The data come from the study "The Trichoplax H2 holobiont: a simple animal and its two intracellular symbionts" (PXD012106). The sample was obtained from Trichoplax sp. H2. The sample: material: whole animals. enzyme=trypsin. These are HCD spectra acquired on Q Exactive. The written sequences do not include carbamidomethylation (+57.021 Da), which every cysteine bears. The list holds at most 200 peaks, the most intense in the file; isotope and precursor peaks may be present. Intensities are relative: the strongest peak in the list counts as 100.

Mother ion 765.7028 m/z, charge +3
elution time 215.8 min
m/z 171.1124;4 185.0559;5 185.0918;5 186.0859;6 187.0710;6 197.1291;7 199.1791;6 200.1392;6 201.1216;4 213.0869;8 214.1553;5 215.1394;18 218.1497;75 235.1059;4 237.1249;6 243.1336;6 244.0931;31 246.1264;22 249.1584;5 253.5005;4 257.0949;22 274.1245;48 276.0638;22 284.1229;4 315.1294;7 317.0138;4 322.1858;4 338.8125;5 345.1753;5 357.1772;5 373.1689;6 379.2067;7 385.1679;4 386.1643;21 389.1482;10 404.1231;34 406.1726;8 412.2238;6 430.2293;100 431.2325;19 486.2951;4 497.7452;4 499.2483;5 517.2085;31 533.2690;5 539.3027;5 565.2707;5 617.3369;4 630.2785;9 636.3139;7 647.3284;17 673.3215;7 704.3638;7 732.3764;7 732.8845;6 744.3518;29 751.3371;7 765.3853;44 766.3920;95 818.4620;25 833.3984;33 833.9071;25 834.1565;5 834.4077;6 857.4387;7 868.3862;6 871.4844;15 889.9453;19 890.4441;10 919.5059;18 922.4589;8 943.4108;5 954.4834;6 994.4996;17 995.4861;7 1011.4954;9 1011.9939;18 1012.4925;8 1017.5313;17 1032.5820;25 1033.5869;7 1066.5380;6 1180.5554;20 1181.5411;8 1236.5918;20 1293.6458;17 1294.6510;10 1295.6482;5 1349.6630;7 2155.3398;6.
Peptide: ICDQISDAVLDAHLAQDPDAK
Confidence: almost certain
PTMs: only the fixed ones | Chemical formula: C96H155N27O36S | Calculated mass: 2294.0849 Da | Mass error: +0.7 ppm | Backbone bonds with an ion: 14 of 20 | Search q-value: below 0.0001 | Order not shown by the fragments: I1-C2, S6-D7, A8-V9, Q16-D17, P18-D19, A20-K21
Ion assignments: 171.1124 [int(AV)], 185.0918 [int(DP-28)], 187.0710 [int(DA)], 200.1392 [y2-18], 201.1216 [y2-17], 213.0869 [int(DP)], 218.1497 [y2], 244.0931 [int(DQ)], 246.1264 [a2], 274.1245 [b2], 276.0638 [int(CD)], 284.1229 [int(PDA)], 315.1294 [int(AQD)], 322.1858 [int(AHL)], 357.1772 [int(DQI)], 373.1689 [int(SDAV)], 389.1482 [b3], 404.1231 [int(CDQ)], 412.2238 [y4-18], 430.2293 [y4], 431.2325 [y4 13C], 497.7452 [y9^2], 517.2085 [b4], 533.2690 [y10^2], 647.3284 [y12^2], 673.3215 [y6], 732.3764 [y14^2], 732.8845 [y14^2 13C], 744.3518 [y7], 833.3984 [y16^2], 833.9071 [y16^2 13C], 834.4077 [y16^2 13C2], 857.4387 [y8], 889.9453 [y17^2], 890.4441 [y17^2 13C], 994.4996 [y9], 1011.4954 [y19^2], 1011.9939 [y19^2 13C], 1012.4925 [y19^2 13C2], 1180.5554 [y11], 1293.6458 [y12], 1294.6510 [y12 13C], 1295.6482 [y12 13C2]